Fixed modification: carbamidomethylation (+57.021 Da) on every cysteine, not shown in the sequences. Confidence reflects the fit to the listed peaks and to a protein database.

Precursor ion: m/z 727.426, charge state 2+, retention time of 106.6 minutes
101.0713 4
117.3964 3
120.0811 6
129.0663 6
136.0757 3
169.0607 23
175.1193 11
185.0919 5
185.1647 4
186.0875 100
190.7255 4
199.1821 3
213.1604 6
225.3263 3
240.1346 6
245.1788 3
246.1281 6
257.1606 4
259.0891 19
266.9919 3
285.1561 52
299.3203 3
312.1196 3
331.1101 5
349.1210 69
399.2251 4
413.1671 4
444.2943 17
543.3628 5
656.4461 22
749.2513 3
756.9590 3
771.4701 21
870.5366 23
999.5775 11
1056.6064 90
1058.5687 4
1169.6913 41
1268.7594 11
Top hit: GQVLGEVDLVGIVR, very strong
Modifications: none | Elemental formula: C64H112N18O20 | Monoisotopic mass: 1452.8300 Da | Protein match: Surfeit locus protein 1 (Surf1, P09925) | Position in protein: 201-214
Annotation: imm Q 101.0713 | b2-17 169.0607 | y1 175.1193 | int(VL-28) 185.1647 | b2 186.0875 | int(VL) 213.1604 | a3 257.1606 | b3 285.1561 | int(VLGE) 399.2251 | y4 444.2943 | y5 543.3628 | y6 656.4461 | y7 771.4701 | y8 870.5366 | y9 999.5775 | y10 1056.6064 | y11 1169.6913 | y12 1268.7594

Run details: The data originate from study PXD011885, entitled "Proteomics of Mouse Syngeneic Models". The sample was obtained from Mus musculus. Sample conditions: strain: RENCA; tumor type: renal cancer; extract: membrane-enriched fraction. The protein sample was treated with trypsin for digestion. Recorded with HCD fragmentation (instrument: Q Exactive).